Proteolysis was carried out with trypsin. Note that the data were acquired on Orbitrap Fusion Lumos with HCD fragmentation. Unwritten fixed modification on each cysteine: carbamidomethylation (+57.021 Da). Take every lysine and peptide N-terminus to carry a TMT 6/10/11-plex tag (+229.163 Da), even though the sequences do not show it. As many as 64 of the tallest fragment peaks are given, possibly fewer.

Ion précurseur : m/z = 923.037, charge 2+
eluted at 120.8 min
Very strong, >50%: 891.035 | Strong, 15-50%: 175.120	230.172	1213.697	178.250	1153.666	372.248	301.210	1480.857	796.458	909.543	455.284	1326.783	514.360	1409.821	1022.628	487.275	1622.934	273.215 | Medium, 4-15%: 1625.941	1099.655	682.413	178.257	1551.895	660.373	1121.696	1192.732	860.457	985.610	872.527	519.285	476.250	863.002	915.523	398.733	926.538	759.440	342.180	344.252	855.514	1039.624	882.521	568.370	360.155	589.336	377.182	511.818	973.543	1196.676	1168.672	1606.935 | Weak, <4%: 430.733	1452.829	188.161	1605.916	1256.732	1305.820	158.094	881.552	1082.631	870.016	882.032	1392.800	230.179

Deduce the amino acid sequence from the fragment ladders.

A neutral mass of 1844.059 Da follows from the precursor at m/z 923.037 with charge 2+.

y ions: C-terminus first, starting mass water plus a proton (19.018):
y1 175.120: +156.102 = R
y3 377.182: +202.062 = a mass that would fit A + M, or D + S
y4 476.250: +99.068 = V
y5 589.336: +113.086 = L/I
y6 660.373: +71.037 = A
y7 759.440: +99.067 = V
y8 872.527: +113.087 = L/I
y9 985.610: +113.083 = L/I
y10 1099.655: +114.045 = N
y11 1213.697: +114.042 = N
y12 1326.783: +113.086 = L/I
Between the last y ion and the whole peptide (MH+): 518.28 = a gap, left open

Starting from a proton (1.007), the b series reads from the N-terminus:
b1 301.210: +300.203 = A with the terminal +229.16
b2 372.248: +71.038 = A
b3 519.285: +147.037 = M(+15.99)
b 860.457: +341.172 = a gap, left open
b 973.543: +113.086 = L/I
b 1256.732: +283.189 = a gap, left open

Sequence with mass gaps: AAM[Oxidation]LNNLLVALV<gap 202.062>R. L is written for L/I.

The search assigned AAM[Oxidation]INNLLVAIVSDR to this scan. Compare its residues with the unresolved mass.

SD weighs 202.059, for the gap of 202.062.
Total: 1844.039 Da calculated, 1844.059 Da from the precursor.

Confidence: 99%
Ions assigned: 158.094 -> y1-NH3 | 175.120 -> y1 | 230.172 -> tag ion | 273.215 -> a1 | 301.210 -> b1 | 342.180 -> int(INN) | 344.252 -> a2 | 360.155 -> y3-NH3 | 372.248 -> b2 | 377.182 -> y3 | 455.284 -> b3-CH4SO | 476.250 -> y4 | 519.285 -> b3 | 568.370 -> b4-CH4SO | 589.336 -> y5 | 660.373 -> y6 | 682.413 -> b5-CH4SO | 759.440 -> y7 | 796.458 -> b6-CH4SO | 860.457 -> b6 | 872.527 -> y8 | 891.035 -> precursor-CH4SO^2 | 909.543 -> b7-CH4SO | 973.543 -> b7 | 985.610 -> y9 | 1022.628 -> b8-CH4SO | 1082.631 -> y10-NH3 | 1099.655 -> y10 | 1121.696 -> b9-CH4SO | 1168.672 -> b9-NH3 | 1192.732 -> b10-CH4SO | 1196.676 -> y11-NH3 | 1213.697 -> y11 | 1256.732 -> b10 | 1305.820 -> b11-CH4SO | 1326.783 -> y12 | 1409.821 -> y13-CH4SO | 1480.857 -> y14-CH4SO